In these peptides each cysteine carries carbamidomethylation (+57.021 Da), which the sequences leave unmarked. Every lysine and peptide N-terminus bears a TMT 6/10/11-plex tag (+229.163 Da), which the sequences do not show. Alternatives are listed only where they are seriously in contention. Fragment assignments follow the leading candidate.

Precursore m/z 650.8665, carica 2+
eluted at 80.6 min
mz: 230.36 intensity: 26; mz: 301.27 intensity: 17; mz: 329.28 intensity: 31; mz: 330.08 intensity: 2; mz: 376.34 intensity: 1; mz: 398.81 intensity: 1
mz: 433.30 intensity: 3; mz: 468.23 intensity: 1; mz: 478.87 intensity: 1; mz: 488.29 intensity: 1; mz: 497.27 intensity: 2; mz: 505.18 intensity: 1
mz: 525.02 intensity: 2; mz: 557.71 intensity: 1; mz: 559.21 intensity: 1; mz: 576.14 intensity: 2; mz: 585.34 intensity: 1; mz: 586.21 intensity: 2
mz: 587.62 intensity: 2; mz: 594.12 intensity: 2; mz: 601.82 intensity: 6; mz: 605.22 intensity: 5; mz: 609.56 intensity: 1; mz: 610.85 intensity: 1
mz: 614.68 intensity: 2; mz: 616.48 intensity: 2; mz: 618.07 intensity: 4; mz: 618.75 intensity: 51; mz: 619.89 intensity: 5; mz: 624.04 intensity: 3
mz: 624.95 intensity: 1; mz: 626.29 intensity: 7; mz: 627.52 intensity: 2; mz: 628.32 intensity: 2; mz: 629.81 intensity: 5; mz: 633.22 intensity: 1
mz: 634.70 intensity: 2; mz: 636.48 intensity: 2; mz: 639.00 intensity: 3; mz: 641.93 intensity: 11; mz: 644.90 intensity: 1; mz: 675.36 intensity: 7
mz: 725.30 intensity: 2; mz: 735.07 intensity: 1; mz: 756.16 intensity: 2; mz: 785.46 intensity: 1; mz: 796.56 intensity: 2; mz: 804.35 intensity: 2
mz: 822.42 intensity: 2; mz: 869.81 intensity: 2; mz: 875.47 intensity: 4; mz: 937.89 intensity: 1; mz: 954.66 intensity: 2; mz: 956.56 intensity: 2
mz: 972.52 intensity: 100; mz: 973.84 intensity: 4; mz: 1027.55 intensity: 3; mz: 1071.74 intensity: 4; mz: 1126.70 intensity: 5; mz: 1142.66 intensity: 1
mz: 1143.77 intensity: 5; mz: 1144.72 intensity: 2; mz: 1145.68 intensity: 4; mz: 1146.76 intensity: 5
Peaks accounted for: a_1 301.27; b_1 329.28; b_4 626.29; p-18^2 641.93; y_6 675.36; y_8 875.47; y_9 972.52; b_8 1027.55; b_9 1126.70
Peptide candidates:
#1 VPAEVACAVR (prob. 99%)
Molecular formula: C53[13C]4H98N15[15N]O16S
Intensity explained: 49%
Backbone bonds with an ion: 5 of 9
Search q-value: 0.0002
Protein's organism: Paratrimastix pyriformis
Stretches of unproven order: A3-E4, V5-A8

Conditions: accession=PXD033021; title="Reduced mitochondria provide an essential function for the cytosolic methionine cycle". This one is from Paratrimastix pyriformis. Conditions of this sample: material: cells; tmt channels: differential centrifugation subcellular fractions (LOPIT). The protein sample was treated with trypsin for digestion. Precursors were fragmented using CID; instrument: Orbitrap Fusion. MS2 resolution: low (0.5 m/z tolerance).